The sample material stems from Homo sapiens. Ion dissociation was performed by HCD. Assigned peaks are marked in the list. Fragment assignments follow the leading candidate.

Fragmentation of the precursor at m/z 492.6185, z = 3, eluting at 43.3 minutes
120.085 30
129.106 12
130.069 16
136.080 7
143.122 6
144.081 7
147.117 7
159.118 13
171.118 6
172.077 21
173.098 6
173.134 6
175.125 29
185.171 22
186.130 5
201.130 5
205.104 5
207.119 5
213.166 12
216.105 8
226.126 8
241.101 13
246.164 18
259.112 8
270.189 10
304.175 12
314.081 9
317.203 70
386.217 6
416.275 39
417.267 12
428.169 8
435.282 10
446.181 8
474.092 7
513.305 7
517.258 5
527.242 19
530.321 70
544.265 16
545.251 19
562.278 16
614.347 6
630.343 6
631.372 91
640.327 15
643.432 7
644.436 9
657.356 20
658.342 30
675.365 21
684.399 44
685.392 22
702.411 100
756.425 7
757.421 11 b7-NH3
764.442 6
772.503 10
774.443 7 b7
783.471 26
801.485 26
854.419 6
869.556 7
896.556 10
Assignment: [+43.0058]-GSFKVLVATNVAAR (confidence 0.55) or AVTRTKRPGLM[+15.9949]TK picked at isotope +1 (confidence 0.05)
More than one peptide fits the precursor and some of the fragments.
Observed mass: 1474.834 Da